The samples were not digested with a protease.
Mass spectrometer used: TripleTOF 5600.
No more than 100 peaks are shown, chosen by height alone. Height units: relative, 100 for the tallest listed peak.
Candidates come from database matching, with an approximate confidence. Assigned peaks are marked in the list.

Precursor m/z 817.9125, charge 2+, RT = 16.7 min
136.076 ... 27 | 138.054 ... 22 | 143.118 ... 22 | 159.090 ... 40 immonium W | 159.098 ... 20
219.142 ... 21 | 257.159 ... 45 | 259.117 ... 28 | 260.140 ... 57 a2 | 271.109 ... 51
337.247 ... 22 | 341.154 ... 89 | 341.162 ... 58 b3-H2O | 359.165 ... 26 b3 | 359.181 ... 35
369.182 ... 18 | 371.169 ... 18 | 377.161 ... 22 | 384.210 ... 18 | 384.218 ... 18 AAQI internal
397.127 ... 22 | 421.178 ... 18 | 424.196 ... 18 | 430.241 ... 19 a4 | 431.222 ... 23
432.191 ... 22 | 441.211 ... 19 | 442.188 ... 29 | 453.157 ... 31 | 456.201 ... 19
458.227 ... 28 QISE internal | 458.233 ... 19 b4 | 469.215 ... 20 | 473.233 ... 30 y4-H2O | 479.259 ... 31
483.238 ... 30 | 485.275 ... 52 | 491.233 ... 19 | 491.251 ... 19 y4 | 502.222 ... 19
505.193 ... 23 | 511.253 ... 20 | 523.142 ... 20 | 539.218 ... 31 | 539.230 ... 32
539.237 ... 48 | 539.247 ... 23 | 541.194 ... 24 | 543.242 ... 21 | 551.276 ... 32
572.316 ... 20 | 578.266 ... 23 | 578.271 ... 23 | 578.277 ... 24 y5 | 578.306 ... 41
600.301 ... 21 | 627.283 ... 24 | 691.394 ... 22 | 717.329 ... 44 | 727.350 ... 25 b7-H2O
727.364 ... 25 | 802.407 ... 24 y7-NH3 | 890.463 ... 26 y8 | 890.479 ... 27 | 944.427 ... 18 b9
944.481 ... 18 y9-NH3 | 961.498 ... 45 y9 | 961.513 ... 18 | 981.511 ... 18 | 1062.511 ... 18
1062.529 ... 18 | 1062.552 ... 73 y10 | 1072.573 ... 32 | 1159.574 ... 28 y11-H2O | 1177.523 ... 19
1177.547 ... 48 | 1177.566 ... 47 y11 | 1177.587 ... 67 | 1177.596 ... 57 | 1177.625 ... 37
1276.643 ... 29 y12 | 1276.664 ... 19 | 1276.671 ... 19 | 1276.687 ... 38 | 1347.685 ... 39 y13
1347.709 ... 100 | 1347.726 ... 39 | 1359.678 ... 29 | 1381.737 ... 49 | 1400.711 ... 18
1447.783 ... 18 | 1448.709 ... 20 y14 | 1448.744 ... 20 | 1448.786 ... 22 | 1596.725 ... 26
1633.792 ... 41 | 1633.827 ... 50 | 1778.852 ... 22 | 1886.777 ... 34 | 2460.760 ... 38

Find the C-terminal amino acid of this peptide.
S (serine).

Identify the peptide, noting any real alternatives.
#1 WTAVDTAAQISEQKS, 99%

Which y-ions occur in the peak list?
y4, y5, y8, y9, y10, y11, y12, y13 and y14.

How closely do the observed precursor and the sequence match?
The theoretical m/z is 817.9047, which gives an error of +9.6 ppm.

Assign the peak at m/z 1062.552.
mz=1062.552; ion=y10; description=the last 10 residues (TAAQISEQKS), charge 1+